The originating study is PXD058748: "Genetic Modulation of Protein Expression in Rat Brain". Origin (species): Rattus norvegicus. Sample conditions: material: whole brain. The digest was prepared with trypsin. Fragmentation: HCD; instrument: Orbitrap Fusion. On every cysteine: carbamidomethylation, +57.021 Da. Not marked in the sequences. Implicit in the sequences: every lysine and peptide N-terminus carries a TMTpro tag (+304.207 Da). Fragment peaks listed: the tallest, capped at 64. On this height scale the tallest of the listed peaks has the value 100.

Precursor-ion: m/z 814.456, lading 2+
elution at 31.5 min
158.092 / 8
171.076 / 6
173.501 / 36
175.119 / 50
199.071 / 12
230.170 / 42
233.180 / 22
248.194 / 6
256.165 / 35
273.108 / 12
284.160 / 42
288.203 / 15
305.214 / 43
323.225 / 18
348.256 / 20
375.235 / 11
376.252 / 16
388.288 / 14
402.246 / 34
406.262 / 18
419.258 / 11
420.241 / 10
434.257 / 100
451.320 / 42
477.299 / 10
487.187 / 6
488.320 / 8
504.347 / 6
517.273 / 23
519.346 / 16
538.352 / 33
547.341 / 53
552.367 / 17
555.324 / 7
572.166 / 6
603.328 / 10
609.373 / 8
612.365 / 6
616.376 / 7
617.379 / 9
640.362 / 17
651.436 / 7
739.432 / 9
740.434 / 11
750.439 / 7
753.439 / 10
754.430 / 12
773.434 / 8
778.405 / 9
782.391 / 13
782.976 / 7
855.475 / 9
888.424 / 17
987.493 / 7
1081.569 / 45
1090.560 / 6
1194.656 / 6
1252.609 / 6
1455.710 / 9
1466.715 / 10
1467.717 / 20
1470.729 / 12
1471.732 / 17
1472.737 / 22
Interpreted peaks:
305.214: intact tag
406.262: a1
434.257: b1
451.320: y1
519.346: a2
538.352: y2
547.341: b2
754.430: y4
773.434: b4
855.475: y5
1081.569: y7
1090.560: b7
1194.656: y8
Hits:
1. EIPETTDSK | 99%
PTMs: only the fixed ones
Calculated monoisotopic mass: 1626.8962 Da
Explained intensity: 34%
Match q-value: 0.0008
From protein: 17S U2 SnRNP complex component HTATSF1 (Htatsf1, A6KSQ2)
Organism: Rattus norvegicus
Observed mass: 1626.897 Da
Probably mixed in: ATYVPSADDVQR (2+), giving y1 175.119, y3 402.246, b2 477.299, y4 517.273, b3 640.362, b4 739.432